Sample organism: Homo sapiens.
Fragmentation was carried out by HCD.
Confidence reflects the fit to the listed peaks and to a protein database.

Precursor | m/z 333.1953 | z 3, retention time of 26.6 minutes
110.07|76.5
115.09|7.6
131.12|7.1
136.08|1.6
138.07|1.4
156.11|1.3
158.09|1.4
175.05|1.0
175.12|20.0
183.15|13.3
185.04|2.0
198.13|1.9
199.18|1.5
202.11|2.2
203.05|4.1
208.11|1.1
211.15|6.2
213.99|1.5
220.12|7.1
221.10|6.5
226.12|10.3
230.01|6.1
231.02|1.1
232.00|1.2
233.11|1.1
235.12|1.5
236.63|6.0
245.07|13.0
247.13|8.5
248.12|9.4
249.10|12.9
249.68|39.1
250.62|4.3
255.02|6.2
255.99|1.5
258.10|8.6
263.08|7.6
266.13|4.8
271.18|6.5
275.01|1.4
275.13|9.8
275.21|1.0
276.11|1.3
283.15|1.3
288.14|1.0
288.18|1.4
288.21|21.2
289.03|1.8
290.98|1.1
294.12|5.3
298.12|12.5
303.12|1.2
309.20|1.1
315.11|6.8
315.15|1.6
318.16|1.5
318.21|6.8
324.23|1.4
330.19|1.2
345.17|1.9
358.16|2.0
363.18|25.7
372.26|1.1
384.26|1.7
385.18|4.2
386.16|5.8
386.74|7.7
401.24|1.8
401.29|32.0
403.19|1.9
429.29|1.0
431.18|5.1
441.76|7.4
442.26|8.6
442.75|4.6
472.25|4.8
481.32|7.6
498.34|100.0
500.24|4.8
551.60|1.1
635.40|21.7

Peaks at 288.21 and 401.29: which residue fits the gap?
The residue matching the gap of 113.08 is leucine or isoleucine (L/I), residue mass 113.08.

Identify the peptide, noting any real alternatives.
PQHHPLLR (0.99)

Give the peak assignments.
110.07 is imm H | 158.09 is y1-NH3 | 175.12 is y1 | 183.15 is PL-CO internal | 198.13 is a2 | 208.11 is b2-H2O | 211.15 is PL internal | 226.12 is b2 | 235.12 is HP internal | 247.13 is HH-CO internal | 249.68 is y4(2+) | 250.62 is b4(2+) | 266.13 is QH internal | 271.18 is y2-NH3 | 275.13 is HH internal | 288.21 is y2 | 318.21 is y5(2+) | 324.23 is PLL internal | 345.17 is b3-H2O | 363.18 is b3 | 384.26 is y3-NH3 | 386.74 is y6(2+) | 401.29 is y3 | 403.19 is QHH internal | 472.25 is a4 | 481.32 is y4-NH3 | 498.34 is y4 | 500.24 is b4 | 635.40 is y5

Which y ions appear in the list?
y1, y2, y3, y4, y5 and y6.

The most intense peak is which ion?
m/z: 498.34 | Ion: y4 | Description: the last 4 residues (PLLR), charge 1+